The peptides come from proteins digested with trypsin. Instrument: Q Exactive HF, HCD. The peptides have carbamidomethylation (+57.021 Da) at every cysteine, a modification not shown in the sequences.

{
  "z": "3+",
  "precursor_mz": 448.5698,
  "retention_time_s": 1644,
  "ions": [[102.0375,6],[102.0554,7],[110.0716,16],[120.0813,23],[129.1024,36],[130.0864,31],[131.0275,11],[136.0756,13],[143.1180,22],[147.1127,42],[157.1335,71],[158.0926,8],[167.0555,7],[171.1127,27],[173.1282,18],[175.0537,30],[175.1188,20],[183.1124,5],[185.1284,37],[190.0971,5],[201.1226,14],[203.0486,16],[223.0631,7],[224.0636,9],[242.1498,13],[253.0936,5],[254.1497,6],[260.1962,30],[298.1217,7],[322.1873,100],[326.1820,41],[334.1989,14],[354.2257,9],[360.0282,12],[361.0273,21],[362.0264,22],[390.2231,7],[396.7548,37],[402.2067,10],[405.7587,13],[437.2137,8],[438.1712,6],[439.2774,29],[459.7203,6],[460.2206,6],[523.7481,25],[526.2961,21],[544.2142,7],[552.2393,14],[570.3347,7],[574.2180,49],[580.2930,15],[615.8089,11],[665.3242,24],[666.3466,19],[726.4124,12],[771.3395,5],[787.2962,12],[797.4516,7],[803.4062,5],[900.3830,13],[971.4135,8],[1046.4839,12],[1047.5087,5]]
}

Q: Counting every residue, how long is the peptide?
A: Number of residues: 13.

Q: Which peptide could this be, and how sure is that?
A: IALGADHGGYELK, very high

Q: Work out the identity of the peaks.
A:
157.1335: a2
147.1127: y1
185.1284: b2
129.1024: y1-H2O
130.0864: y1-NH3
260.1962: y2
523.7481: y10 2+
666.3466: y6
110.0716: immonium H
580.2930: y11 2+
136.0756: immonium Y
242.1498: int. ALG
1046.4839: y10
615.8089: y12 2+
402.2067: y7 2+
102.0554: immonium E
460.2206: y8 2+ M+1
459.7203: y8 2+
803.4062: y7

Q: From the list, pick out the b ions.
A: b2.